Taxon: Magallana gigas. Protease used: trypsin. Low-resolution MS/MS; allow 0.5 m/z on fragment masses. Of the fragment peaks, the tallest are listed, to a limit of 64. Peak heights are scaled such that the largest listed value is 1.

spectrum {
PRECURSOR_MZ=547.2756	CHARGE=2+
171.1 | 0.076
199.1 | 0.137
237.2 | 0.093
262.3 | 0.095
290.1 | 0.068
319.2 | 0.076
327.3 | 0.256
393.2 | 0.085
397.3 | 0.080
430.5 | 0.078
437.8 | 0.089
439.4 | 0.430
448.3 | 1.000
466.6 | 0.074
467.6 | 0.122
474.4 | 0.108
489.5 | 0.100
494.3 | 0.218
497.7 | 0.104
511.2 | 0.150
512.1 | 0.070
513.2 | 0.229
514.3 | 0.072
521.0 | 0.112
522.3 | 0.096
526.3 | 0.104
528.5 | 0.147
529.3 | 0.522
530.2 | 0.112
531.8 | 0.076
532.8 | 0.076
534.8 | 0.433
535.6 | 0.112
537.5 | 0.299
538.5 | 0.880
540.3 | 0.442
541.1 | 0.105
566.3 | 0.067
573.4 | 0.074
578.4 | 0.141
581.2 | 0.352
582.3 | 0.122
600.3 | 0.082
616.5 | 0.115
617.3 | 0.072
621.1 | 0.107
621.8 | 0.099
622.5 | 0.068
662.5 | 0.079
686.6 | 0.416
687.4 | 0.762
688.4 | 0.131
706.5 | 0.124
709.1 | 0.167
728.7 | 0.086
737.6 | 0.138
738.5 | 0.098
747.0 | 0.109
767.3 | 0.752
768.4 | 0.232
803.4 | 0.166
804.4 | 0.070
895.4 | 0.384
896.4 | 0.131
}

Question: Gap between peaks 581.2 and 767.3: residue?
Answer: Gap 186.1: tryptophan (W), residue mass 186.1.

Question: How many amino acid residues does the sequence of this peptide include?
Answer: Residues: 9.

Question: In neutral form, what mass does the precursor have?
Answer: Result 1092.537 Da; calc: (m/z − 1.00728) × 2.

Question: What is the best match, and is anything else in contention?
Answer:
1. VVQWSTMSR, probability 99%

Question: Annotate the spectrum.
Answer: 448.3 is y7²⁺; 538.5 is parent-H2O²⁺; 767.3 is y6; 895.4 is y7; 581.2 is y5; 327.3 is b3; 768.4 is y6 M+1; 513.2 is b4; 494.3 is y4; 199.1 is b2; 896.4 is y7 M+1; 497.7 is y8²⁺; 262.3 is y2; 393.2 is y3; 600.3 is b5; 171.1 is a2; 514.3 is b4 M+1